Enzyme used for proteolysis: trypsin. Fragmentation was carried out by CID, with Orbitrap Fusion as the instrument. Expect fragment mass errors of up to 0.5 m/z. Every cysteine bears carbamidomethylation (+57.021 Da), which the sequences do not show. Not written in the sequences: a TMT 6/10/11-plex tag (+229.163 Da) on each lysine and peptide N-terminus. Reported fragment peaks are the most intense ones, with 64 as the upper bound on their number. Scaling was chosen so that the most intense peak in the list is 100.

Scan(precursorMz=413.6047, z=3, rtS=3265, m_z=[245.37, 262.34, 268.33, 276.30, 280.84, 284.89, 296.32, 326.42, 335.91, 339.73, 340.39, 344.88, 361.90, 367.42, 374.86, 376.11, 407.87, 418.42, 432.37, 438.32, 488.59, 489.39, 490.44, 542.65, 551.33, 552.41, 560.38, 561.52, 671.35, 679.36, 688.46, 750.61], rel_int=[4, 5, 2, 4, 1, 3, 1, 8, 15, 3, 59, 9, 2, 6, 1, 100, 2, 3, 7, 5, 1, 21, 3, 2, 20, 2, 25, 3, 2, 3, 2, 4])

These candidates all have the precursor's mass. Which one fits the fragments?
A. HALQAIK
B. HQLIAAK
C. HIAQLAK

Answer: A
Matches among the b and y ions: 15 for A, 3 for B and 11 for C.

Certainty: high
Peak identities:
ion	m/z
y2(2+)	245.37
b3(2+)	276.30
y4-18(2+)	335.91
b4(2+)	340.39
y4(2+)	344.88
y1 or b5(2+)	376.11
b6(2+)	432.37
b2	438.32
y2	489.39
y2+i	490.44
b3	551.33
b3+i	552.41
y3	560.38
y3+i	561.52
b4	679.36
y4	688.46
b5	750.61